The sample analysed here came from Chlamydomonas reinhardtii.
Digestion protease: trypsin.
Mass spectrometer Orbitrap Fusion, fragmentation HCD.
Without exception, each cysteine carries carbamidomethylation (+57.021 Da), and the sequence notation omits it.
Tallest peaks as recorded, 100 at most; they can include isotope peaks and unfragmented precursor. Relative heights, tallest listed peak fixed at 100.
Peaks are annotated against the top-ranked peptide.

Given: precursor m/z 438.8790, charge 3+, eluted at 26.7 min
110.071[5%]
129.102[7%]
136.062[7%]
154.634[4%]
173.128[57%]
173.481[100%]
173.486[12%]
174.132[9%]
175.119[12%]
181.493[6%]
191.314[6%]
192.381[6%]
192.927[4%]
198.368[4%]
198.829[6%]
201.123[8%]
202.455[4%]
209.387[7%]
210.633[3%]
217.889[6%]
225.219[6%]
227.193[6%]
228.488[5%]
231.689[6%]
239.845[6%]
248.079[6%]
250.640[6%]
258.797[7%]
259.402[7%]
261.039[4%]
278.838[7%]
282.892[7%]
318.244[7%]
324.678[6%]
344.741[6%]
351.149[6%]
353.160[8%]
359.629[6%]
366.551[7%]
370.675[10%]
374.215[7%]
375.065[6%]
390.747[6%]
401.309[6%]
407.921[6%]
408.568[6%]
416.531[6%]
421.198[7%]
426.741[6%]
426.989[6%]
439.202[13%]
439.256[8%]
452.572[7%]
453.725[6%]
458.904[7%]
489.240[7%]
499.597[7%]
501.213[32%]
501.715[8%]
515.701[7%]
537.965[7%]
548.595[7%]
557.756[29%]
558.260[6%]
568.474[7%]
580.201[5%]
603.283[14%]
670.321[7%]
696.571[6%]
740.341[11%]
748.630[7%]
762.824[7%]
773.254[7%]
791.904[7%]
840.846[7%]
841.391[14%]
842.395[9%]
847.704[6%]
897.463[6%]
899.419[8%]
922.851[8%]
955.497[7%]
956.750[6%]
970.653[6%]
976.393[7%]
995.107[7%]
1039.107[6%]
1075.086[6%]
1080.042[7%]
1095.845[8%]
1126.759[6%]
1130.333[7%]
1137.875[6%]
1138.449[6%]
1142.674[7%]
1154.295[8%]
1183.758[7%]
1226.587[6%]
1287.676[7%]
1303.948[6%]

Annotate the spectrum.
175.12 y1 +R; 374.22 y3 +AQ; 489.24 y4 +D; 603.28 y5 +N; 740.34 y6 +H; 370.68 y6^2; 841.39 y7 +T; 421.20 y7^2; 501.21 y8^2 +C; 557.76 y9^2 +I; 201.12 b2 +SI; 173.13 a2; 110.07 Imm-H; 174.13 a2 iso1; 501.72 y8^2 iso1; 558.26 y9^2 iso1; 842.40 y7 iso1

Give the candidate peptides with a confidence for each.
SIICTHNDAQR, 99%

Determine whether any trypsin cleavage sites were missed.
There are none.

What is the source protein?
peptide-methionine (S)-S-oxide reductase (CHLRE_10g464850v5, A8I1K5), residues 179 to 189.

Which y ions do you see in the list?
y1, y3, y4, y5, y6, y7, y8 and y9.